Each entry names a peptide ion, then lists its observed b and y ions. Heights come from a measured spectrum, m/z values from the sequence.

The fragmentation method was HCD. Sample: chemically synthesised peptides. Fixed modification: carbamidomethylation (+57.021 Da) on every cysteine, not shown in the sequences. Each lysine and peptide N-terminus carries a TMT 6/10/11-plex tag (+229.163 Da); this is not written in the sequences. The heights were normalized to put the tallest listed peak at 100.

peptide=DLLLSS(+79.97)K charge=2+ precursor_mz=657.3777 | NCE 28
BEGIN PEAKS
m/z 376.276 intensidad 100 (y1)
m/z 571.365 intensidad 63 (b3)
m/z 345.197 intensidad 61 (b1)
m/z 684.449 intensidad 50 (b4)
m/z 458.281 intensidad 42 (b2)
m/z 630.306 intensidad 14 (y3)
m/z 771.481 intensidad 14 (b5)
m/z 743.390 intensidad 13 (y4)
m/z 969.558 intensidad 13 (y6)
m/z 543.274 intensidad 7 (y2)
m/z 856.474 intensidad 6 (y5)
END PEAKS

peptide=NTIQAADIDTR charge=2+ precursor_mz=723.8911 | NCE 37
BEGIN PEAKS
m/z 276.167 intensidad 100 (y2)
m/z 943.505 intensidad 24 (b7)
m/z 686.403 intensidad 19 (b4)
m/z 445.261 intensidad 18 (b2)
m/z 504.278 intensidad 17 (y4)
m/z 558.345 intensidad 16 (b3)
m/z 1171.616 intensidad 14 (b9)
m/z 344.213 intensidad 12 (b1)
m/z 175.119 intensidad 11 (y1)
m/z 757.441 intensidad 10 (b5)
m/z 828.478 intensidad 6 (b6)
m/z 761.379 intensidad 4 (y7)
m/z 889.437 intensidad 4 (y8)
m/z 1002.521 intensidad 4 (y9)
m/z 1103.569 intensidad 4 (y10)
m/z 391.194 intensidad 2 (y3)
m/z 619.305 intensidad 2 (y5)
m/z 690.342 intensidad 2 (y6)
m/z 1056.589 intensidad 2 (b8)
END PEAKS

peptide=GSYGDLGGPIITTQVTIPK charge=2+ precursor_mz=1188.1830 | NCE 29
BEGIN PEAKS
m/z 473.328 intensidad 100 (y2)
m/z 709.335 intensidad 29 (b5)
m/z 1259.683 intensidad 20 (b11)
m/z 1146.599 intensidad 18 (b10)
m/z 936.462 intensidad 15 (b8)
m/z 687.460 intensidad 12 (y4)
m/z 822.419 intensidad 10 (b6)
m/z 879.441 intensidad 9 (b7)
m/z 1903.037 intensidad 9 (b17)
m/z 376.276 intensidad 8 (y1)
m/z 586.413 intensidad 8 (y3)
m/z 1116.683 intensidad 7 (y8)
m/z 1360.731 intensidad 7 (b12)
m/z 1789.953 intensidad 7 (b16)
m/z 1589.837 intensidad 5 (b14)
m/z 1667.031 intensidad 5 (y14)
m/z 1688.906 intensidad 5 (b15)
m/z 537.287 intensidad 4 (b3)
m/z 786.529 intensidad 4 (y5)
m/z 1015.635 intensidad 4 (y7)
m/z 1229.767 intensidad 4 (y9)
m/z 594.308 intensidad 3 (b4)
m/z 914.587 intensidad 3 (y6)
m/z 1439.903 intensidad 3 (y11)
m/z 1461.779 intensidad 3 (b13)
m/z 374.224 intensidad 2 (b2)
m/z 1033.515 intensidad 2 (b9)
m/z 1553.946 intensidad 2 (y13)
m/z 287.192 intensidad 1 (b1)
END PEAKS

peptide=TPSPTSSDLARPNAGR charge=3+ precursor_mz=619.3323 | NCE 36
BEGIN PEAKS
m/z 763.390 intensidad 100 (y15++)
m/z 427.751 intensidad 76 (y8++)
m/z 331.218 intensidad 44 (b1)
m/z 514.273 intensidad 34 (y5)
m/z 1002.494 intensidad 33 (b8)
m/z 515.303 intensidad 29 (b3)
m/z 671.347 intensidad 19 (y13++)
m/z 175.119 intensidad 17 (y1)
m/z 671.862 intensidad 17 (b11++)
m/z 841.439 intensidad 16 (b15++)
m/z 713.403 intensidad 8 (b5)
m/z 714.863 intensidad 6 (y14++)
m/z 854.495 intensidad 6 (y8)
m/z 800.435 intensidad 4 (b6)
m/z 257.640 intensidad 3 (y5++)
m/z 572.297 intensidad 3 (y11++)
m/z 777.410 intensidad 3 (b13++)
m/z 1186.615 intensidad 3 (b10)
m/z 232.140 intensidad 2 (y2)
m/z 303.178 intensidad 2 (y3)
m/z 335.691 intensidad 2 (y6++)
m/z 371.209 intensidad 2 (y7++)
m/z 417.220 intensidad 2 (y4)
m/z 485.265 intensidad 2 (y9++)
m/z 528.781 intensidad 2 (y10++)
m/z 622.821 intensidad 2 (y12++)
m/z 670.374 intensidad 2 (y6)
m/z 812.928 intensidad 2 (b14++)
m/z 887.467 intensidad 2 (b7)
m/z 1342.716 intensidad 1 (b11)
END PEAKS

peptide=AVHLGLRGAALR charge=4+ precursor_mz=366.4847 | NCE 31
BEGIN PEAKS
m/z 463.798 intensidad 100 (y9++)
m/z 400.276 intensidad 92 (b2)
m/z 407.256 intensidad 90 (y8++)
m/z 301.207 intensidad 46 (b1)
m/z 537.335 intensidad 21 (b3)
m/z 175.119 intensidad 20 (y1)
m/z 269.171 intensidad 19 (b3++)
m/z 487.299 intensidad 17 (y5)
m/z 355.221 intensidad 11 (y10+++)
m/z 532.328 intensidad 10 (y10++)
m/z 354.224 intensidad 6 (b5++)
m/z 359.240 intensidad 6 (y3)
m/z 378.746 intensidad 5 (y7++)
m/z 588.364 intensidad 4 (b10++)
m/z 288.203 intensidad 3 (y2)
m/z 430.277 intensidad 3 (y4)
m/z 581.862 intensidad 3 (y11++)
m/z 322.204 intensidad 2 (y6++)
m/z 392.579 intensidad 2 (b10+++)
m/z 552.846 intensidad 2 (b9++)
m/z 325.713 intensidad 1 (b4++)
m/z 326.213 intensidad 1 (b7+++)
END PEAKS

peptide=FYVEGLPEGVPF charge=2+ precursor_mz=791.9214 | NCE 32
BEGIN PEAKS
m/z 938.518 intensidad 100 (b6)
m/z 263.139 intensidad 85 (y2)
m/z 825.434 intensidad 36 (b5)
m/z 1221.635 intensidad 35 (b9)
m/z 1320.704 intensidad 29 (b10)
m/z 768.413 intensidad 13 (b4)
m/z 639.370 intensidad 7 (b3)
m/z 1164.614 intensidad 7 (b8)
m/z 540.302 intensidad 6 (b2)
m/z 377.239 intensidad 2 (b1)
m/z 645.324 intensidad 2 (y6)
m/z 1035.571 intensidad 1 (b7)
END PEAKS

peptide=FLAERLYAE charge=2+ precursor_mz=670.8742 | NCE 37
BEGIN PEAKS
m/z 423.755 intensidad 100 (b5++)
m/z 377.239 intensidad 94 (b1)
m/z 561.360 intensidad 80 (b3)
m/z 490.323 intensidad 64 (b2)
m/z 964.510 intensidad 63 (y8)
m/z 561.829 intensidad 58 (b7++)
m/z 651.346 intensidad 52 (y5)
m/z 690.402 intensidad 48 (b4)
m/z 219.098 intensidad 47 (y2)
m/z 851.426 intensidad 43 (y7)
m/z 597.348 intensidad 41 (b8++)
m/z 148.060 intensidad 29 (y1)
m/z 480.297 intensidad 16 (b6++)
m/z 382.161 intensidad 8 (y3)
m/z 780.389 intensidad 8 (y6)
END PEAKS

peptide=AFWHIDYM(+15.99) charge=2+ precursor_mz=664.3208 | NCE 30
BEGIN PEAKS
m/z 500.266 intensidad 100 (b6++)
m/z 386.211 intensidad 47 (b4++)
m/z 771.414 intensidad 27 (b4)
m/z 329.117 intensidad 20 (y2)
m/z 581.798 intensidad 19 (b7++)
m/z 166.053 intensidad 17 (y1)
m/z 634.355 intensidad 14 (b3)
m/z 442.753 intensidad 13 (b5++)
m/z 884.498 intensidad 10 (b5)
m/z 999.525 intensidad 10 (b6)
m/z 444.144 intensidad 7 (y3)
m/z 448.276 intensidad 6 (b2)
m/z 557.228 intensidad 4 (y4)
m/z 301.207 intensidad 3 (b1)
m/z 694.286 intensidad 3 (y5)
END PEAKS